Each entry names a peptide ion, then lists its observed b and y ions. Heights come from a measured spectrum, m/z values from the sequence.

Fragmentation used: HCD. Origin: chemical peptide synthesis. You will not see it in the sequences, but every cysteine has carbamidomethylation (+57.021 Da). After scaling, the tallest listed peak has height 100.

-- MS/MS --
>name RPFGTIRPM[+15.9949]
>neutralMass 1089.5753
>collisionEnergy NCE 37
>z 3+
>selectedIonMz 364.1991
166.05:73.6 (y_1+)
254.16:100.0 (b_2+)
263.11:28.8 (y_2+)
401.23:19.7 (b_3+)
419.21:36.7 (y_3+)
458.25:28.6 (b_4+)
532.29:23.4 (y_4+)
559.30:4.8 (b_5+)
690.36:5.5 (y_6+)

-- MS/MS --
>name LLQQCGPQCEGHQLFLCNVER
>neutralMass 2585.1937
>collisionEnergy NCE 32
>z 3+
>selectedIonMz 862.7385
175.12:33.7 (y_1+)
227.18:44.6 (b_2+)
304.16:13.6 (y_2+)
355.23:34.9 (b_3+)
395.70:2.0 (y_6++)
403.23:8.0 (y_3+)
483.29:10.9 (b_4+)
517.27:18.8 (y_4+)
643.32:6.3 (b_5+)
658.33:11.4 (y_10++)
677.30:51.9 (y_5+)
686.84:11.0 (y_11++)
700.34:1.4 (b_6+)
751.36:6.3 (y_12++)
768.84:1.7 (b_13++)
790.39:57.9 (y_6+)
825.38:1.5 (b_14++)
831.38:31.3 (y_13++)
895.41:4.4 (y_14++)
937.46:76.5 (y_7+)
943.94:52.9 (y_15++)
955.46:1.7 (b_16++)
972.45:100.0 (y_16++)
1050.54:60.6 (y_8+)
1052.46:67.7 (y_17++)
1116.49:16.5 (y_18++)
1178.60:50.4 (y_9+)
1237.06:2.1 (y_20++)
1315.66:15.4 (y_10+)
1372.68:26.4 (y_11+)
1501.72:9.9 (y_12+)
1661.75:8.1 (y_13+)
1789.81:2.1 (y_14+)
1886.86:1.5 (y_15+)
1943.89:1.4 (y_16+)

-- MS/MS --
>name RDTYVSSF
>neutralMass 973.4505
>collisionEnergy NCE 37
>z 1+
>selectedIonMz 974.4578
166.09:23.1 (y_1+)
253.12:17.7 (y_2+)
272.14:100.0 (b_2+)
373.18:21.9 (b_3+)
536.25:23.0 (b_4+)
635.31:20.5 (b_5+)
722.35:26.4 (b_6+)
809.38:47.8 (b_7+)

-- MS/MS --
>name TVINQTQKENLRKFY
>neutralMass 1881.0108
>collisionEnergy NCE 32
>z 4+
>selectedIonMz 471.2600
182.08:32.1 (y_1+)
201.12:80.9 (b_2+)
314.21:1.7 (b_3+)
329.15:9.8 (y_2+)
363.72:1.4 (y_5++)
420.74:8.0 (y_6++)
428.25:1.0 (b_4+)
442.91:1.7 (y_10+++)
457.24:8.1 (y_3+)
485.26:6.4 (y_7++)
485.60:5.5 (y_11+++)
523.61:41.9 (y_12+++)
549.31:14.1 (y_8++)
556.31:10.9 (b_5+)
561.31:60.9 (y_13+++)
567.65:0.7 (b_14+++)
594.33:5.8 (y_14+++)
613.34:14.9 (y_9++)
613.35:14.9 (y_4+)
663.86:47.2 (y_10++)
726.43:3.0 (y_5+)
727.89:32.7 (y_11++)
784.91:100.0 (y_12++)
785.42:86.1 (b_7+)
840.47:8.9 (y_6+)
841.45:9.3 (y_13++)
969.52:11.3 (y_7+)
1097.61:6.7 (y_8+)
1225.67:3.3 (y_9+)
1326.72:2.8 (y_10+)

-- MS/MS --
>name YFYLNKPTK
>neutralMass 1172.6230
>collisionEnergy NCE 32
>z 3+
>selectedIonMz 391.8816
147.11:41.4 (y_1+)
173.11:3.8 (y_3++)
248.16:18.8 (y_2+)
294.18:7.0 (y_5++)
311.14:30.9 (b_2+)
345.21:100.0 (y_3+)
350.72:9.5 (y_6++)
432.25:16.9 (y_7++)
473.31:15.4 (y_4+)
474.20:2.0 (b_3+)
505.79:6.0 (y_8++)
587.35:43.1 (y_5+)
700.44:50.5 (y_6+)
863.50:11.3 (y_7+)

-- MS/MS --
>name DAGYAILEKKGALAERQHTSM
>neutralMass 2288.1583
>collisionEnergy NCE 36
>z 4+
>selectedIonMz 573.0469
150.06:24.5 (y_1+)
187.07:100.0 (b_2+)
237.09:29.9 (y_2+)
244.09:39.5 (b_3+)
338.14:7.5 (y_3+)
407.16:4.6 (b_4+)
444.70:0.6 (y_7++)
475.20:4.0 (y_4+)
478.19:2.3 (b_5+)
486.26:3.6 (y_13+++)
529.28:3.1 (y_14+++)
536.76:2.0 (y_9++)
545.30:1.0 (b_10++)
566.97:14.0 (y_15+++)
572.28:1.1 (y_10++)
573.81:6.4 (b_11++)
600.79:6.4 (y_11++)
604.66:13.5 (y_16+++)
605.66:3.4 (b_17+++)
628.34:27.8 (y_17+++)
664.84:10.6 (y_12++)
682.70:8.4 (y_18+++)
701.39:1.2 (b_14++)
701.71:26.1 (y_19+++)
725.38:1.3 (y_20+++)
728.89:13.9 (y_13++)
793.41:13.2 (y_14++)
849.95:27.4 (y_15++)
888.40:3.2 (y_7+)
906.49:9.4 (y_16++)
907.99:1.4 (b_17++)
942.01:9.7 (y_17++)
959.44:5.2 (y_8+)
1072.52:2.0 (y_9+)
1200.58:0.5 (y_11+)

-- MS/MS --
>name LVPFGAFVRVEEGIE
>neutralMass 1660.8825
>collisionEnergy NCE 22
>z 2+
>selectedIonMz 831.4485
148.06:1.3 (y_1+)
213.16:3.7 (b_2+)
261.14:1.4 (y_2+)
310.21:0.3 (b_3+)
318.17:0.9 (y_3+)
447.21:1.4 (y_4+)
457.28:0.3 (b_4+)
514.30:0.4 (b_5+)
576.25:0.6 (y_5+)
585.34:1.1 (b_6+)
603.31:0.1 (y_11++)
608.35:0.2 (b_11++)
672.87:0.5 (b_12++)
675.32:0.5 (y_6+)
676.85:0.2 (y_12++)
701.38:4.0 (b_13++)
725.37:100.0 (y_13++)
732.41:0.9 (b_7+)
757.92:4.1 (b_14++)
774.91:1.2 (y_14++)
930.49:1.4 (y_8+)
987.58:0.5 (b_9+)
1077.56:1.7 (y_9+)
1086.65:0.5 (b_10+)
1148.59:0.8 (y_10+)
1205.62:2.3 (y_11+)
1215.69:0.9 (b_11+)
1344.73:0.8 (b_12+)
1352.68:0.7 (y_12+)
1401.75:1.0 (b_13+)
1449.74:4.2 (y_13+)
1514.84:0.2 (b_14+)

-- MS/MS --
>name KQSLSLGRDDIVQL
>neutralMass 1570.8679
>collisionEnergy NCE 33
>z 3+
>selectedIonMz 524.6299
132.10:40.6 (y_1+)
257.16:4.0 (b_2+)
260.16:10.6 (y_2+)
344.19:1.8 (b_3+)
359.23:0.8 (y_3+)
457.28:1.6 (b_4+)
493.27:1.8 (b_9++)
514.79:1.5 (y_9++)
544.31:1.7 (b_5+)
550.79:100.0 (b_10++)
607.33:85.2 (b_11++)
656.86:43.0 (b_12++)
720.89:9.5 (b_13++)
1028.57:1.5 (y_9+)
1100.57:2.2 (b_10+)
1213.65:4.2 (b_11+)
1312.72:1.8 (b_12+)

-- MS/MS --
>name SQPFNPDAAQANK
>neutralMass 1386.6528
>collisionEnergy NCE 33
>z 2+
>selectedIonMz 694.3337
147.11:13.3 (y_1+)
216.10:53.5 (b_2+)
261.16:7.6 (y_2+)
313.15:4.1 (b_3+)
332.19:8.4 (y_3+)
407.71:6.0 (y_8++)
460.25:9.6 (y_4+)
464.73:3.8 (y_9++)
531.29:11.5 (y_5+)
538.26:1.5 (y_10++)
574.26:2.4 (b_5+)
586.79:42.6 (y_11++)
602.33:20.3 (y_6+)
717.35:6.7 (y_7+)
814.41:100.0 (y_8+)
928.45:47.7 (y_9+)
1075.52:15.8 (y_10+)
1172.57:58.7 (y_11+)

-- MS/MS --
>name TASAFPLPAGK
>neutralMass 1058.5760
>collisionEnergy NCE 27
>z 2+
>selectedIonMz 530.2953
147.11:11.6 (y_1+)
173.09:49.3 (b_2+)
204.13:3.9 (y_2+)
260.12:11.0 (b_3+)
291.68:7.5 (y_6++)
331.16:8.1 (b_4+)
365.22:17.3 (y_7++)
372.22:32.1 (y_4+)
444.25:4.2 (y_9++)
478.23:6.4 (b_5+)
485.31:3.5 (y_5+)
582.36:100.0 (y_6+)
688.37:5.9 (b_7+)
729.43:32.1 (y_7+)
800.47:13.9 (y_8+)
887.50:62.9 (y_9+)
913.48:4.6 (b_10+)